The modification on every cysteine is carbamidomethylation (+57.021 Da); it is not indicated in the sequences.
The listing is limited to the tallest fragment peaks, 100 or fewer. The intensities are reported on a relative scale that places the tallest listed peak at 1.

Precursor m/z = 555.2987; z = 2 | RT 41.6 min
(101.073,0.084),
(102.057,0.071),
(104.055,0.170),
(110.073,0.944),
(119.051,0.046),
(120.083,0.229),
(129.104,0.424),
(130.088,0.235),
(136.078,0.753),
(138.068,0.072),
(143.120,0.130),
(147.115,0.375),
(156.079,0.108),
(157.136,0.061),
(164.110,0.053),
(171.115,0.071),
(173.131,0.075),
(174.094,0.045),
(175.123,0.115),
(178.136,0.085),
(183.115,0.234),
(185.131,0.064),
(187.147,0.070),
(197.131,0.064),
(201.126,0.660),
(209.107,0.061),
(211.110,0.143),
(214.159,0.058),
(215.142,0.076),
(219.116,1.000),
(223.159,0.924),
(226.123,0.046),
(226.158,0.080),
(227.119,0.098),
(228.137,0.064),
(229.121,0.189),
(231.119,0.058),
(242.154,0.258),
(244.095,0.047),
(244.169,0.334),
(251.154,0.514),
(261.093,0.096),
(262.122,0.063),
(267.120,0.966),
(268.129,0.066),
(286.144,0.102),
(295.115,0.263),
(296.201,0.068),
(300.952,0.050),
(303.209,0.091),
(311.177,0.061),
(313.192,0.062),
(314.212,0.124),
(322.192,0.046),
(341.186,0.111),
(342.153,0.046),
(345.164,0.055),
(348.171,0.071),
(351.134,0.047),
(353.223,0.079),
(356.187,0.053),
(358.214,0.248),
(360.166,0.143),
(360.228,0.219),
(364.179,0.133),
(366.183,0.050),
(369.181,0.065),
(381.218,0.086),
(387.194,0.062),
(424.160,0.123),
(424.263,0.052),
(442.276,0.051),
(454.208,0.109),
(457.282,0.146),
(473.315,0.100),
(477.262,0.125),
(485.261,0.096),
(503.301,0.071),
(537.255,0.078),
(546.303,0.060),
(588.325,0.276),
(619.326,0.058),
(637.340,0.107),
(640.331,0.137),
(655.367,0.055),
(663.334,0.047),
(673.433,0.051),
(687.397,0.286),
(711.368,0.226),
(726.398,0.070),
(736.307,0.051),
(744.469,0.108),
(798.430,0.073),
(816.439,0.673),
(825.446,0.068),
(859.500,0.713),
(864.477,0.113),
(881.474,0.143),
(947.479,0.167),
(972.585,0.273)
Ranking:
1. EVGLAYLHAH (90%)
Modified residues: none; Calculated monoisotopic mass: 1108.5665 Da; Precursor error: +14.7 ppm; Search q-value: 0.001; Peptide ends: one end was not made by the enzyme; Residues whose order the peaks leave open: E1-V2
Peak labels: 102.057 is a1 | 110.073 is imm(H) | 136.078 is imm(Y) | 138.068 is y1-H2O | 156.079 is y1 | 201.126 is a2 | 209.107 is y2-H2O | 211.110 is b2-H2O | 227.119 is y2 | 229.121 is b2 | 242.154 is internal-GLA | 268.129 is b3-H2O | 286.144 is b3 | 322.192 is internal-LHA | 356.187 is y6++ | 364.179 is y3 | 381.218 is b4-H2O | 477.262 is y4 | 485.261 is internal-AYLH | 640.331 is y5 | 711.368 is y6 | 881.474 is y8

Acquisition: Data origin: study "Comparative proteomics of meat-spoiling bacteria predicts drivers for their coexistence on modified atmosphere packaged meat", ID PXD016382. Conditions of this sample: material: bacterial cells; medium: meat simulation medium; time: exponential growth phase. Digest: trypsin. Measured on Q Exactive HF-X (HCD).